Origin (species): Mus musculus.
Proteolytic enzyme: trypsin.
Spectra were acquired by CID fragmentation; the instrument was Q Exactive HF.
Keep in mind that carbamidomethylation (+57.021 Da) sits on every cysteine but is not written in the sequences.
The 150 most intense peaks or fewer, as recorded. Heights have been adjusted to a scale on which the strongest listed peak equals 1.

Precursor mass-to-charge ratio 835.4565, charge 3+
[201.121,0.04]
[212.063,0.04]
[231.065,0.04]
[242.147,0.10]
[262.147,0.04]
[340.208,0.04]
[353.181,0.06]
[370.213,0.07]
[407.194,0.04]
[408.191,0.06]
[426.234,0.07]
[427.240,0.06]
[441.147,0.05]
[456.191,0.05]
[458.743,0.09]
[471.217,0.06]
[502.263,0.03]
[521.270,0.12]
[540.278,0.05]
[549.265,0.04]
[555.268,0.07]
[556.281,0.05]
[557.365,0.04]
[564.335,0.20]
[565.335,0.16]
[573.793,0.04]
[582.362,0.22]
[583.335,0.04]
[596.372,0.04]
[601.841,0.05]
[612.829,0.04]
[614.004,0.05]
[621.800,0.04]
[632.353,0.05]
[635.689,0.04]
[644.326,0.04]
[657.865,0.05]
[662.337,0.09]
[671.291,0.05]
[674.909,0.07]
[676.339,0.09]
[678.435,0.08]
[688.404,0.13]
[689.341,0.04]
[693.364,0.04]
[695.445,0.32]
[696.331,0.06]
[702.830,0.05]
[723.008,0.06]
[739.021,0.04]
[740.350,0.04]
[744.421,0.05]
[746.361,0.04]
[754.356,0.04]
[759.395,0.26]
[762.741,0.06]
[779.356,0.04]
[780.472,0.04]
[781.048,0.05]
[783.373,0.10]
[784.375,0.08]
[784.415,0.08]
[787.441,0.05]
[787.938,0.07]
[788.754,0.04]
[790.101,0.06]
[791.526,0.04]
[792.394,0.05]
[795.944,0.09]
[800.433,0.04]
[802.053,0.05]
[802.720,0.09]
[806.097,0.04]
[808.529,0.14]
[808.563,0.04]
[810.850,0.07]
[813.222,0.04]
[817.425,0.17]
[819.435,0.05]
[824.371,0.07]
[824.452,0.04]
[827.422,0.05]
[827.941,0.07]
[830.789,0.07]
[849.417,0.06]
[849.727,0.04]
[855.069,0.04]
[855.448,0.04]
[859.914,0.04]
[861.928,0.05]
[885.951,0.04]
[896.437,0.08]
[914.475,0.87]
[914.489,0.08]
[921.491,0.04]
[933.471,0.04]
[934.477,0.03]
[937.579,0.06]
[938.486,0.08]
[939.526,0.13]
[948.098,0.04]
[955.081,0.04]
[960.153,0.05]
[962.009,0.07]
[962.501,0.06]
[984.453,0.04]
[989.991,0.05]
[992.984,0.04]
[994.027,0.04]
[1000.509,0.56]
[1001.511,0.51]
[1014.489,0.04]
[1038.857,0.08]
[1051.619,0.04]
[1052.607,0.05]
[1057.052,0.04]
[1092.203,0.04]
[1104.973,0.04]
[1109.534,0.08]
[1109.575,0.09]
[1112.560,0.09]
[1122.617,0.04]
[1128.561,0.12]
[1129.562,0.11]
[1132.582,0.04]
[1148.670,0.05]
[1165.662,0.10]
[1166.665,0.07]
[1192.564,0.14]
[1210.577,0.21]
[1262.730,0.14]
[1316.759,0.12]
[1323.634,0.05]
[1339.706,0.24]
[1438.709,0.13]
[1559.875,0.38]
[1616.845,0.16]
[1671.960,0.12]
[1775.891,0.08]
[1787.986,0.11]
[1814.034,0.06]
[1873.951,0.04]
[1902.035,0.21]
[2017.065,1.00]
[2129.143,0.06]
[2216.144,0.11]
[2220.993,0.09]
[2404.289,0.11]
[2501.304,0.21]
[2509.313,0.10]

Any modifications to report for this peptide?
No reportable modification.

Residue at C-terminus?
K, lysine.

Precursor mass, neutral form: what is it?
First m/z − 1.00728, then × 3: 2503.348 Da.

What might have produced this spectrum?
QLQVLLLENNPLQSPPAQICTK, probability 0.95

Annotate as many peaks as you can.
408.191 (y3 +CTK), 521.270 (y4 +I), 817.425 (y7 +PAQ), 914.475 (y8 +P), 1339.706 (y12), 962.009 (y17++), 242.147 (b2 +QL), 370.213 (b3 +Q), 582.362 (b5 +VL), 695.445 (b6 +L), 808.529 (b7 +L), 937.579 (b8 +E), 1051.619 (b9 +N), 1165.662 (b10 +N), 1262.730 (b11 +P), 1112.560 (y10-NH3), 556.281 (y10-H2O++), 612.829 (y11-H2O++), 353.181 (b3-NH3), 426.234 (PLQS internal), 471.217 (LENN internal), 1166.665 (b10 13C)

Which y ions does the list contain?
y3, y4, y7, y8, y12 and y17.